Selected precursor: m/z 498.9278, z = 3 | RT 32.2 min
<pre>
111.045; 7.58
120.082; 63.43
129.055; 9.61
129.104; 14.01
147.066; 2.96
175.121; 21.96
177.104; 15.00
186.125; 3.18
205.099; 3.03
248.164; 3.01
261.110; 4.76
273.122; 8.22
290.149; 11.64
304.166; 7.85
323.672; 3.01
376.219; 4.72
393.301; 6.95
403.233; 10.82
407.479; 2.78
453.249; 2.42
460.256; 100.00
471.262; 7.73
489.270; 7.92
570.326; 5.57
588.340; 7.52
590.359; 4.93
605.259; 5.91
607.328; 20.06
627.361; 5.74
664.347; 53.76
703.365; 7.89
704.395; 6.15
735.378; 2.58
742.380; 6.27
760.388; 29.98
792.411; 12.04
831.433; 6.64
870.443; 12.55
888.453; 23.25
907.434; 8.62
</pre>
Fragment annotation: 120.08 is F immonium, 175.12 is y1, 177.10 is int. GF-28, 186.13 is b2, 205.10 is int. GF, 273.12 is y2-17, 290.15 is y2, 304.17 is y5^2, 323.67 is y6-18^2, 403.23 is y3, 460.26 is y4, 471.26 is b5-18, 489.27 is b5, 570.33 is b6-18, 588.34 is b6, 607.33 is y5, 664.35 is y6, 703.37 is b7, 735.38 is y7, 742.38 is b8-18, 760.39 is b8, 792.41 is y8, 831.43 is b9, 870.44 is b10-18, 888.45 is b10, 907.43 is y9
Sequence: KGTTTVDGAGFGIDR (prob. 99%)
Chemical formula: C63H103N19O23 | Theoretical neutral mass: 1493.7474 Da | Precursor error: +9.5 ppm | Organism: Homo sapiens

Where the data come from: The sample under study is from Homo sapiens. The fragmentation method was HCD.